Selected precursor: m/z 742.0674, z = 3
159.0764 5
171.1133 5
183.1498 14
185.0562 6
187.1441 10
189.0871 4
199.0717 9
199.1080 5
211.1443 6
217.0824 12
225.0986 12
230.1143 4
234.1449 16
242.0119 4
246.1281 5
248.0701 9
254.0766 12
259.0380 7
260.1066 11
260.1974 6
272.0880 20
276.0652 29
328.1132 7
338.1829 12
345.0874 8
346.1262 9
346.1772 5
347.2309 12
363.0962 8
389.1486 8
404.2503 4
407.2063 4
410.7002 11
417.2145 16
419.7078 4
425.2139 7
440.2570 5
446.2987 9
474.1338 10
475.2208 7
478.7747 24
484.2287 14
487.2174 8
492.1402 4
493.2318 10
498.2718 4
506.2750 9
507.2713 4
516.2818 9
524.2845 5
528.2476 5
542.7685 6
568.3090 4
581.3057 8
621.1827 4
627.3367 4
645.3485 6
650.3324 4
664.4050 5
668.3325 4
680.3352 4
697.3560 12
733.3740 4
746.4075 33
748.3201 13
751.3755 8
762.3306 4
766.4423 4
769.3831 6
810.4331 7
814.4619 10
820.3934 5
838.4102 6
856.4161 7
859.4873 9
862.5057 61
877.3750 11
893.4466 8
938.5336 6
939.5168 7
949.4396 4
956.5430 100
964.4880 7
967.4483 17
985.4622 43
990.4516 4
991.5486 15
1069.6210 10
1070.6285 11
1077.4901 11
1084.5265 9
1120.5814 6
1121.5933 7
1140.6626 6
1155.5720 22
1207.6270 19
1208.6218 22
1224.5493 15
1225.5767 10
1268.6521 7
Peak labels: 260.1974 y2 +LK, 746.4075 y6, 859.4873 y7 +I, 956.5430 y8 +P, 478.7747 y8 2+, 1069.6210 y9 +L, 1140.6626 y10 +A, 225.0986 b2 +SH, 338.1829 b3 +L, 425.2139 b4 +S, 524.2845 b5 +V, 581.3057 b6 +G, 668.3325 b7 +S, 769.3831 b8 +T, 856.4161 b9 +S, 985.4622 b10 +E, 493.2318 b10 2+, 1084.5265 b11 +V, 542.7685 b11 2+, 1155.5720 b12 +A, 1268.6521 b13 +L, 938.5336 y8-H2O, 939.5168 y8-NH3, 991.5486 y19-H2O 2+, 407.2063 b4-H2O, 506.2750 b5-H2O, 650.3324 b7-H2O, 751.3755 b8-H2O, 838.4102 b9-H2O, 419.7078 b9-H2O 2+, 967.4483 b10-H2O, 484.2287 b10-H2O 2+, 171.1133 internal VA, 183.1498 internal LP-CO, 189.0871 internal ST, 199.0717 internal SE-H2O, 211.1443 internal LP, 217.0824 internal SE, 230.1143 internal TQ, 487.2174 internal TQQE, 568.3090 internal PITQQ, 697.3560 internal PITQQE, 1070.6285 y9 isotope
Likeliest peptide: SHLSVGSTSEVALPITQQELK
Confidence in the match: almost certain, 99%
Molecular formula: C96H162N26O34 | Calculated mass: 2223.1747 Da | Error: +2.6 ppm | Share of listed intensity explained: 49% | Measured neutral mass: 2223.180 Da
Probable second peptide in the scan: DC[Carbamidomethyl]SEEPTFAVLSK (2+), giving 234.1449 y2, 276.0652 b2, 347.2309 y3, 363.0962 b3, 446.2987 y4, 492.1402 b4, 621.1827 b5, 664.4050 y6, 862.5057 y8, 1207.6270 y11

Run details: Proteolysis was carried out with trypsin. Ion dissociation was performed by HCD.